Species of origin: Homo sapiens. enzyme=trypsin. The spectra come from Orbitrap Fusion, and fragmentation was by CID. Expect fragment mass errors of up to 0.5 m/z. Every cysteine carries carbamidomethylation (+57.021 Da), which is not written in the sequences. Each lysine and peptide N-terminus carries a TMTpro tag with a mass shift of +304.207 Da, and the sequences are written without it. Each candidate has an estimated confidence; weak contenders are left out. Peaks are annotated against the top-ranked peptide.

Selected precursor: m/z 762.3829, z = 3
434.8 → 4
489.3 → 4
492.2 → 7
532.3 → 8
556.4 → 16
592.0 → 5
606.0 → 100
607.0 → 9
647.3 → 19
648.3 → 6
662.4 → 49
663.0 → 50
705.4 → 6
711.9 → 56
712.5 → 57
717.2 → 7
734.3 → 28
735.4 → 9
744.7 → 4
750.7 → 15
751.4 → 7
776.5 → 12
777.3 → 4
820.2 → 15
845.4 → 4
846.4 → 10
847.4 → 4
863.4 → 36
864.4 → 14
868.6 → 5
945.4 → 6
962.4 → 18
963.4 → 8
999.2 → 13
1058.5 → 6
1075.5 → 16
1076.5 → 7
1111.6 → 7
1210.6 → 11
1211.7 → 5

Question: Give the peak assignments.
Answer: b2 489.3, y4 532.3, b7++ 556.4, b8++ 606.0, y5 647.3, y5 isotope 648.3, b9++ 662.4, b4 705.4, b10++ 711.9, y6-NH3 717.2, y6 734.3, y6 isotope 735.4, b11++ 776.5, b12++ 820.2, y7-H2O 845.4, y7-NH3 or y14-H2O++ 846.4, y7 863.4, y7 isotope 864.4, y8-NH3 945.4, y8 962.4, y8 isotope 963.4, b15++ 999.2, y9-NH3 1058.5, y9 1075.5, y9 isotope 1076.5, b7 1111.6, b8 1210.6, b8 isotope 1211.7

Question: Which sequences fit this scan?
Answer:
1) ALSEYDQVLVESDNENR 99%

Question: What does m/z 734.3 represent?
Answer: The peak at m/z 734.3 belongs to y6, i.e. the last 6 residues (SDNENR), charge 1+.

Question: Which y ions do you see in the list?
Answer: y4, y5, y6, y7, y8 and y9.